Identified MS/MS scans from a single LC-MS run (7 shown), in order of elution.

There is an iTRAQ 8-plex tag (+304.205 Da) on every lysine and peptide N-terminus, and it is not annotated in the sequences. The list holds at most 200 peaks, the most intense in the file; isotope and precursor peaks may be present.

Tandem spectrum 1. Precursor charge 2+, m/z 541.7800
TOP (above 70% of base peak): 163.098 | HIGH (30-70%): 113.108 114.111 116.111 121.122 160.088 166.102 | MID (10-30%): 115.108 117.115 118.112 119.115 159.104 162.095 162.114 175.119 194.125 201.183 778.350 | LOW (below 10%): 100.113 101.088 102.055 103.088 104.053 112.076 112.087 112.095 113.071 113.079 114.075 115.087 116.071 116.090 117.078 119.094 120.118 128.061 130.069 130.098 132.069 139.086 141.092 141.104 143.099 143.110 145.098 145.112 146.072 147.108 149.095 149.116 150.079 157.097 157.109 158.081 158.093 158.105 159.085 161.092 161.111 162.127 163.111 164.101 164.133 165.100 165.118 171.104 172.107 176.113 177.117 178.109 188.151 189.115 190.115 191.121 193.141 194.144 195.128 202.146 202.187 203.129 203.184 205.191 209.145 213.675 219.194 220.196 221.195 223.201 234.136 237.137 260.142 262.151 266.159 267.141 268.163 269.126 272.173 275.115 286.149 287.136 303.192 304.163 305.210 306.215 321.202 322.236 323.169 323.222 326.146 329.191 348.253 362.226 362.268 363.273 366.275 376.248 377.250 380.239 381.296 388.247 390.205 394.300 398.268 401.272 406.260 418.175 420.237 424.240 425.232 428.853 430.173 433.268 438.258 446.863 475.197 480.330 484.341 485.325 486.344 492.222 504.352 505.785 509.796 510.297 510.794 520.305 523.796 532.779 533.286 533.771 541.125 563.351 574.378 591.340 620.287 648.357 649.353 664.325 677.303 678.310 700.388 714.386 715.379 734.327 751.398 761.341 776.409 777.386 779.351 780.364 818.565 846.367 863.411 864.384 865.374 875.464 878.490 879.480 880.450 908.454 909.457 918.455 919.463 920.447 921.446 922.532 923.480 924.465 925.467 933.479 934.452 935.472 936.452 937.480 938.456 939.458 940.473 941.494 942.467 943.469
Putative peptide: TGGAGMER (confidence 0.90)
Modifications: only the fixed ones
Fragment matches: 102.055 -> imm E, 104.053 -> imm M, 112.087 -> imm R-NH3, 113.108 -> reporter, 114.111 -> reporter, 115.108 -> reporter, 116.111 -> reporter, 117.115 -> reporter, 118.112 -> reporter, 119.115 -> reporter, 120.118 -> reporter, 121.122 -> reporter, 157.109 -> y1-H2O, 158.093 -> y1-NH3, 175.119 -> y1, 286.149 -> y2-H2O, 287.136 -> y2-NH3, 304.163 -> y2, 406.260 -> b1, 418.175 -> y3-NH3, 475.197 -> y4-NH3, 492.222 -> y4, 520.305 -> b3, 532.779 -> p-H2O++, 591.340 -> b4, 620.287 -> y6, 648.357 -> b5, 677.303 -> y7, 678.310 -> y7 M+1, 880.450 -> a7, 908.454 -> b7, 909.457 -> b7 M+1

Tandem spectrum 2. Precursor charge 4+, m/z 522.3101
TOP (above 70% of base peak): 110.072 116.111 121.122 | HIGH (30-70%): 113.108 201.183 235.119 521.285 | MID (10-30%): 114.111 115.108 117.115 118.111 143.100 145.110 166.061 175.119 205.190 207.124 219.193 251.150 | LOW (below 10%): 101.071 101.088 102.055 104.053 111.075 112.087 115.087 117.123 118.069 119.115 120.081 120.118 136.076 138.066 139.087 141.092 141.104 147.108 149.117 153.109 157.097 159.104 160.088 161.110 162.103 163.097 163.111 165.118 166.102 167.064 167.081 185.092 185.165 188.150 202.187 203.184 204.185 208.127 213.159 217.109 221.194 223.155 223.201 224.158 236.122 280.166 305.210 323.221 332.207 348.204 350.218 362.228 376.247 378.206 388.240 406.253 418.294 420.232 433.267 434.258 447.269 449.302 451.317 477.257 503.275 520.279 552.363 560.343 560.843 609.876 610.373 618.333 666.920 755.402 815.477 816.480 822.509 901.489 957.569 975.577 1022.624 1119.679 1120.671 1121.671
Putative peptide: TDPHLVPSITNKR (confidence 0.99)
Modifications: only the fixed ones
Fragment matches: 110.072 -> imm H, 111.075 -> imm H M+1, 112.087 -> imm R-NH3, 113.108 -> reporter, 114.111 -> reporter, 115.108 -> reporter, 116.111 -> reporter, 117.115 -> reporter, 118.111 -> reporter, 119.115 -> reporter, 120.118 -> reporter, 121.122 -> reporter, 175.119 -> y1, 305.210 -> whole tag, 348.204 -> PHL internal, 350.218 -> HLV internal, 378.206 -> b4++, 447.269 -> PHLV internal, 503.275 -> b2-H2O, 560.343 -> y7++, 560.843 -> y7++ M+1, 609.876 -> y8++, 610.373 -> y8++ M+1, 618.333 -> b3, 755.402 -> b4, 822.509 -> y4, 1022.624 -> y6, 1119.679 -> y7

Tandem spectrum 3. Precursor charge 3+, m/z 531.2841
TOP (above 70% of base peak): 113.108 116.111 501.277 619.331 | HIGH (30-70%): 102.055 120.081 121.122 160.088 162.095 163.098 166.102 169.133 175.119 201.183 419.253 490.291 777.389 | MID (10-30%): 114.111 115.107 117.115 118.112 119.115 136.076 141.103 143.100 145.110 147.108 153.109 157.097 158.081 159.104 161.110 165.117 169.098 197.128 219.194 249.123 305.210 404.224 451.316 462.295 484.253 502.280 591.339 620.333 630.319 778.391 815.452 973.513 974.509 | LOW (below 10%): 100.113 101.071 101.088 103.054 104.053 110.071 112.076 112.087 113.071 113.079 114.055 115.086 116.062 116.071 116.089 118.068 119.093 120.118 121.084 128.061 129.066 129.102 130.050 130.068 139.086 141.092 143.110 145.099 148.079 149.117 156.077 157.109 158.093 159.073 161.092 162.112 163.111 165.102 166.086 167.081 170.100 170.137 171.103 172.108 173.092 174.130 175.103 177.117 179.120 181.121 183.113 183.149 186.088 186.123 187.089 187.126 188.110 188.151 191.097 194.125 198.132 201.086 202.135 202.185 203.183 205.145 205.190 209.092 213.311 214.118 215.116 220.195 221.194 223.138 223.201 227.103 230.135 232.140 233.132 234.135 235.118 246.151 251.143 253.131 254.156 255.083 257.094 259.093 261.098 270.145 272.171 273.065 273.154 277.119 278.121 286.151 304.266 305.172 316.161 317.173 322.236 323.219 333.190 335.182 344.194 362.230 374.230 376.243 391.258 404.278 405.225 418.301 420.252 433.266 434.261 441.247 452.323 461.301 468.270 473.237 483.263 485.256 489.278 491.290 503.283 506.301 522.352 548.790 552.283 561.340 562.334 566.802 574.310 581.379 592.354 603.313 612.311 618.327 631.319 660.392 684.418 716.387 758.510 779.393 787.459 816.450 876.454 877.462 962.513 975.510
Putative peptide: NAEPVFEPATGR (confidence 0.99)
Modifications: only the fixed ones
Fragment matches: 102.055 -> imm E, 112.087 -> imm R-NH3, 113.108 -> reporter, 114.111 -> reporter, 115.107 -> reporter, 116.111 -> reporter, 117.115 -> reporter, 118.112 -> reporter, 119.115 -> reporter, 120.118 -> reporter, 121.122 -> reporter, 157.109 -> y1-H2O, 158.093 -> y1-NH3, 175.119 -> y1, 215.116 -> y2-NH3, 232.140 -> y2, 251.143 -> y5++, 270.145 -> PAT internal, 305.210 -> whole tag, 316.161 -> y3-NH3, 333.190 -> y3, 344.194 -> PVF internal, 391.258 -> a1, 404.224 -> y4, 405.225 -> y4 M+1, 419.253 -> b1, 420.252 -> b1 M+1, 462.295 -> a2, 473.237 -> EPVF internal, 483.263 -> y5-H2O, 484.253 -> y5-NH3, 485.256 -> y5-NH3 M+1, 490.291 -> b2, 491.290 -> b2 M+1, 501.277 -> y5, 502.280 -> y5 M+1, 503.283 -> y5 M+2, 591.339 -> a3, 612.311 -> y6-H2O, 619.331 -> b3, 620.333 -> b3 M+1, 630.319 -> y6, 631.319 -> y6 M+1, 716.387 -> b4, 777.389 -> y7, 778.391 -> y7 M+1, 779.393 -> y7 M+2, 787.459 -> a5, 815.452 -> b5, 816.450 -> b5 M+1, 876.454 -> y8, 877.462 -> y8 M+1, 962.513 -> b6, 973.513 -> y9, 974.509 -> y9 M+1, 975.510 -> y9 M+2

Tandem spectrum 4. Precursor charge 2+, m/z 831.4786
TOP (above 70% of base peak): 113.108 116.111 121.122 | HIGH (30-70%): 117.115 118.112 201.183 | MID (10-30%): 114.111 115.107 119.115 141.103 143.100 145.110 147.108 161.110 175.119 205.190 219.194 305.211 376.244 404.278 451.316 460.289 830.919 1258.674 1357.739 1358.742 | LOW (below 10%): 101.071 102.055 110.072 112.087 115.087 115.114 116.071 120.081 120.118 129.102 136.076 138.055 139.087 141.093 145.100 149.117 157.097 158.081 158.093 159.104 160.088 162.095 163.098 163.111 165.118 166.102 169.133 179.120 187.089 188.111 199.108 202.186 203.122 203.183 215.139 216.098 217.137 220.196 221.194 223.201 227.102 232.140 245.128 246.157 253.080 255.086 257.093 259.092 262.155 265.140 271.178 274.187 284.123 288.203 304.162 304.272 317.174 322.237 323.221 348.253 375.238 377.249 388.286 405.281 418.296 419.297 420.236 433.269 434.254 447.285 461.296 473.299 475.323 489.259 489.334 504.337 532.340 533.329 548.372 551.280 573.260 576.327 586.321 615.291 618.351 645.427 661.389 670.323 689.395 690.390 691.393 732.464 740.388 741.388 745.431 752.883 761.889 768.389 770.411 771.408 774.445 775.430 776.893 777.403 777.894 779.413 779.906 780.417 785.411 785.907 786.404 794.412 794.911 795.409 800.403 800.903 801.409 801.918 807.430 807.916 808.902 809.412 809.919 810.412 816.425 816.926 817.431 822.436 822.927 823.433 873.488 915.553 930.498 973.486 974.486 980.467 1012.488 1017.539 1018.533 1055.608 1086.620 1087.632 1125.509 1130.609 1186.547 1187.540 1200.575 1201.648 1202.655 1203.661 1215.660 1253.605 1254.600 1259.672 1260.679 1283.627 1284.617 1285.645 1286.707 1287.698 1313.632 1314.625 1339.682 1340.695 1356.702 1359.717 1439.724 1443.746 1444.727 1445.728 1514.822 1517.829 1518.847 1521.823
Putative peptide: VGALSGGAAVDTALR (confidence 0.90)
Modifications: only the fixed ones
Fragment matches: 112.087 -> imm R-NH3, 113.108 -> reporter, 114.111 -> reporter, 115.107 -> reporter, 115.114 -> reporter, 116.111 -> reporter, 117.115 -> reporter, 118.112 -> reporter, 119.115 -> reporter, 120.118 -> reporter, 121.122 -> reporter, 158.093 -> y1-NH3, 175.119 -> y1, 271.178 -> y2-NH3, 288.203 -> y2, 305.211 -> whole tag, 404.278 -> b1, 405.281 -> b1 M+1, 460.289 -> y4, 461.296 -> y4 M+1, 504.337 -> a3, 532.340 -> b3, 645.427 -> b4, 732.464 -> b5, 745.431 -> y7, 873.488 -> y9, 930.498 -> y10, 1017.539 -> y11, 1087.632 -> b10, 1130.609 -> y12, 1201.648 -> y13, 1202.655 -> b11, 1203.661 -> b11 M+1, 1258.674 -> y14, 1259.672 -> y14 M+1, 1260.679 -> y14 M+2

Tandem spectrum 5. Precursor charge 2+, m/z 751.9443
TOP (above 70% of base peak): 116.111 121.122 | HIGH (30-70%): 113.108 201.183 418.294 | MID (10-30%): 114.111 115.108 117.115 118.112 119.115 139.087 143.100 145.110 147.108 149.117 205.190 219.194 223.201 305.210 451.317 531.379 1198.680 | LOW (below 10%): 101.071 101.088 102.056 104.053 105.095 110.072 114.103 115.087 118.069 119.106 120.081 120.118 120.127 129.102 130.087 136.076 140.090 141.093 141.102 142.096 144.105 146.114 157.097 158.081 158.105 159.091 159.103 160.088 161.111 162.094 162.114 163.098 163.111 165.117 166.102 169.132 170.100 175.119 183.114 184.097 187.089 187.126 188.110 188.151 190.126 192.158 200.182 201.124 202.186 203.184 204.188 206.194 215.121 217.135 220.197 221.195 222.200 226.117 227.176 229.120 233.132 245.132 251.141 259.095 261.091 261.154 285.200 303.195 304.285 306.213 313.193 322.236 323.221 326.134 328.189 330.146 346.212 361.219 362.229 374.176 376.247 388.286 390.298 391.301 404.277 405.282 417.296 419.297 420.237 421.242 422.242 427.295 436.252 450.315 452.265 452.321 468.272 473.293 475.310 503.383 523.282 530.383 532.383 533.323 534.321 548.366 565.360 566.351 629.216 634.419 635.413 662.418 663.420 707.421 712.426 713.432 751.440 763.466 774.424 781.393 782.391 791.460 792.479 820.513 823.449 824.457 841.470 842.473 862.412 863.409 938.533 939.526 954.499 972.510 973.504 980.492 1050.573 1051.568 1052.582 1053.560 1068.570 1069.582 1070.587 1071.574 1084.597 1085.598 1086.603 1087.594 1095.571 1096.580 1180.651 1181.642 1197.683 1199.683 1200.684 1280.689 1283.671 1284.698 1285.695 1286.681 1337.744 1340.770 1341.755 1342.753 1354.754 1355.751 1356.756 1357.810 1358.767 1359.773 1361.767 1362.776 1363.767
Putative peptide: ILMEFNK (confidence 0.99)
Modifications: only the fixed ones
Fragment matches: 102.056 -> imm E, 104.053 -> imm M, 113.108 -> reporter, 114.103 -> reporter, 114.111 -> reporter, 115.108 -> reporter, 116.111 -> reporter, 117.115 -> reporter, 118.112 -> reporter, 119.106 -> reporter, 119.115 -> reporter, 120.118 -> reporter, 121.122 -> reporter, 305.210 -> whole tag, 306.213 -> whole tag M+1, 374.176 -> LME internal, 390.298 -> a1, 391.301 -> a1 M+1, 418.294 -> b1, 419.297 -> b1 M+1, 451.317 -> y1, 452.321 -> y1 M+1, 503.383 -> a2, 531.379 -> b2, 532.383 -> b2 M+1, 565.360 -> y2, 634.419 -> a3, 662.418 -> b3, 663.420 -> b3 M+1, 712.426 -> y3, 713.432 -> y3 M+1, 763.466 -> a4, 791.460 -> b4, 823.449 -> y4-H2O, 824.457 -> y4-H2O M+1, 841.470 -> y4, 842.473 -> y4 M+1, 938.533 -> b5, 954.499 -> y5-H2O, 972.510 -> y5, 973.504 -> y5 M+1, 1052.582 -> b6, 1068.570 -> y6-NH3, 1085.598 -> y6, 1086.603 -> y6 M+1

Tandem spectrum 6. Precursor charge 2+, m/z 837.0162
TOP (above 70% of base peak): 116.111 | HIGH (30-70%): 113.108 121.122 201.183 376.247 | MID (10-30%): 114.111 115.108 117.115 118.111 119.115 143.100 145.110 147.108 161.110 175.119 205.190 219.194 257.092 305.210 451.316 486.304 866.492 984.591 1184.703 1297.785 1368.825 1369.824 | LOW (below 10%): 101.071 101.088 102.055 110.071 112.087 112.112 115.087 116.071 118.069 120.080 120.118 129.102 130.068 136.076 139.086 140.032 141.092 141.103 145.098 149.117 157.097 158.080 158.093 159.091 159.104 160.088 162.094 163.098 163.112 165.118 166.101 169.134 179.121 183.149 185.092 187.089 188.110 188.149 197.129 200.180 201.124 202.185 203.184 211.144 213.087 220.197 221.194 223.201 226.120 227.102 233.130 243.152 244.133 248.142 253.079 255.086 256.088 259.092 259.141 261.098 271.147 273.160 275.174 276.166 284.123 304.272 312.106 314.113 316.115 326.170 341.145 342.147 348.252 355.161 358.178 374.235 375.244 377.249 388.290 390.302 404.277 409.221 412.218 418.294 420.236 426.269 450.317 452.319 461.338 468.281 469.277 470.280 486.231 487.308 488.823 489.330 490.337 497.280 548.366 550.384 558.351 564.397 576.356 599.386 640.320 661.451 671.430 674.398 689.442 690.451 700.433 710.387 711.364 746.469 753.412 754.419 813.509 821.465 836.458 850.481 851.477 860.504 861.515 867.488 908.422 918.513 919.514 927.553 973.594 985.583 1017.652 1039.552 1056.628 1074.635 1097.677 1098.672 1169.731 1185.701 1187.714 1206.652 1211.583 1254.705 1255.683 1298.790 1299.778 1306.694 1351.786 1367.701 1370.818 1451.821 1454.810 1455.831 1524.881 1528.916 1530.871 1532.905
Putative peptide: ALSLGNLTIPLTR (confidence 0.99)
Modifications: only the fixed ones
Fragment matches: 112.087 -> imm R-NH3, 113.108 -> reporter, 114.111 -> reporter, 115.108 -> reporter, 116.111 -> reporter, 117.115 -> reporter, 118.111 -> reporter, 119.115 -> reporter, 120.118 -> reporter, 121.122 -> reporter, 158.093 -> y1-NH3, 175.119 -> y1, 259.141 -> y2-NH3, 276.166 -> y2, 305.210 -> whole tag, 348.252 -> a1, 376.247 -> b1, 377.249 -> b1 M+1, 461.338 -> a2, 469.277 -> y4-NH3, 470.280 -> y4-NH3 M+1, 486.304 -> y4, 487.308 -> y4 M+1, 489.330 -> b2, 490.337 -> b2 M+1, 548.366 -> a3, 558.351 -> b3-H2O, 576.356 -> b3, 599.386 -> y5, 661.451 -> a4, 671.430 -> b4-H2O, 689.442 -> b4, 690.451 -> b4 M+1, 700.433 -> y6, 746.469 -> b5, 813.509 -> y7, 860.504 -> b6, 927.553 -> y8, 973.594 -> b7, 984.591 -> y9, 1056.628 -> b8-H2O, 1074.635 -> b8, 1097.677 -> y10, 1098.672 -> y10 M+1, 1169.731 -> b9-H2O, 1184.703 -> y11, 1185.701 -> y11 M+1, 1187.714 -> b9, 1297.785 -> y12, 1298.790 -> y12 M+1
Looks chimeric with: SGFDPSSGIPDILPPGAVPPGAR, charge 3, m/z 836.78; its peaks: 497.280 -> y5, 711.364 -> b4, 821.465 -> y9, 918.513 -> y10

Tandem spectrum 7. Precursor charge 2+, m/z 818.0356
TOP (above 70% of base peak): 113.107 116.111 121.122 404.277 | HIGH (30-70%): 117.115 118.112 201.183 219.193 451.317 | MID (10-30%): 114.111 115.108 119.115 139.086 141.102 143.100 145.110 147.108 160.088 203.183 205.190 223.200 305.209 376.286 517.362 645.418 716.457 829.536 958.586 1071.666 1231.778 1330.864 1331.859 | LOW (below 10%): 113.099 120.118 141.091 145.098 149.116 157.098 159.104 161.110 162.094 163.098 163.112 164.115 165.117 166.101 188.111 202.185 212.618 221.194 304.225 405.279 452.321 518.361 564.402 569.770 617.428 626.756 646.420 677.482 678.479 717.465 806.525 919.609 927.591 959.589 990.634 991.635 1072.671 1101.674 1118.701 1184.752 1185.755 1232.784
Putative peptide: VLQALELLK (confidence 0.99)
Modifications: only the fixed ones
Fragment matches: 113.107 -> reporter, 114.111 -> reporter, 115.108 -> reporter, 116.111 -> reporter, 117.115 -> reporter, 118.112 -> reporter, 119.115 -> reporter, 120.118 -> reporter, 121.122 -> reporter, 305.209 -> whole tag, 376.286 -> a1, 404.277 -> b1, 405.279 -> b1 M+1, 451.317 -> y1, 452.321 -> y1 M+1, 517.362 -> b2, 518.361 -> b2 M+1, 564.402 -> y2, 617.428 -> a3, 645.418 -> b3, 646.420 -> b3 M+1, 677.482 -> y3, 716.457 -> b4, 717.465 -> b4 M+1, 806.525 -> y4, 829.536 -> b5, 919.609 -> y5, 958.586 -> b6, 959.589 -> b6 M+1, 990.634 -> y6, 991.635 -> y6 M+1, 1071.666 -> b7, 1072.671 -> b7 M+1, 1101.674 -> y7-NH3, 1118.701 -> y7, 1184.752 -> b8, 1185.755 -> b8 M+1, 1231.778 -> y8, 1232.784 -> y8 M+1

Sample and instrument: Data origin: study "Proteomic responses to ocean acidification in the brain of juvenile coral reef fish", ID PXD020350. Sample: Acanthochromis polyacanthus. Proteins were cut into peptides with trypsin. Mass spectrometer: Q Exactive HF.